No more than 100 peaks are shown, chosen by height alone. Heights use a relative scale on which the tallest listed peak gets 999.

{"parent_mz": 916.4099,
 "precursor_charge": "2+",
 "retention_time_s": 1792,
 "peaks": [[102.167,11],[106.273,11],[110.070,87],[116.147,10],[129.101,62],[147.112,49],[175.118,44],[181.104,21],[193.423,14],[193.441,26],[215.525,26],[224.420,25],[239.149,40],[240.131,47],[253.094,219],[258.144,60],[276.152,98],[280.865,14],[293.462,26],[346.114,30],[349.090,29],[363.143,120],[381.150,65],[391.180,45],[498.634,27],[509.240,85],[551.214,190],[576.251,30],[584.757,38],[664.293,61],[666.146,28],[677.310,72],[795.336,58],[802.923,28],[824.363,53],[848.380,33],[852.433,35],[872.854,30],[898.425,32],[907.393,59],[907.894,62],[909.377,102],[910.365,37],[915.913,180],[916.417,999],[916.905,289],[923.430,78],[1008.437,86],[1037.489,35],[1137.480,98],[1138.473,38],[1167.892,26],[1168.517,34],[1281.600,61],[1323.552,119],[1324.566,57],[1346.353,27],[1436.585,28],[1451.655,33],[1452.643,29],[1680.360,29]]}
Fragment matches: 253.09 = b2, 551.21 = y4, 363.14 = b3-18, 1323.55 = y10, 909.38 = y7, 276.15 = y2, 1137.48 = y9, 110.07 = H immonium, 1008.44 = y8, 509.24 = b4, 923.43 = b7, 677.31 = b5-18, 381.15 = b3, 907.89 = prec-18^2+ 13C, 129.10 = y1-18, 1281.60 = b10, 664.29 = y5, 258.14 = y2-18, 907.39 = prec-18^2+, 795.34 = y6, 1324.57 = y10 13C, 824.36 = b6, 147.11 = y1, 391.18 = y3, 584.76 = b9^2+, 1138.47 = y9 13C, 1037.49 = b8, 1168.52 = b9, 1451.66 = y11, 576.25 = b9-17^2+
Candidate: HDQKWEVNMIC[Carbamidomethyl]DEK (0.99)
Modified residues: carbamidomethylation on C11
Chemical formula: C77H118N22O26S2
Calculated monoisotopic mass: 1830.8029 Da
Measured neutral mass: 1830.805 Da
Residues the ladder does not order: H1-D2

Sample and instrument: Recorded for this sample: run type: standard. The peptide ions were fragmented by HCD. These are synthetic peptides, not a digest.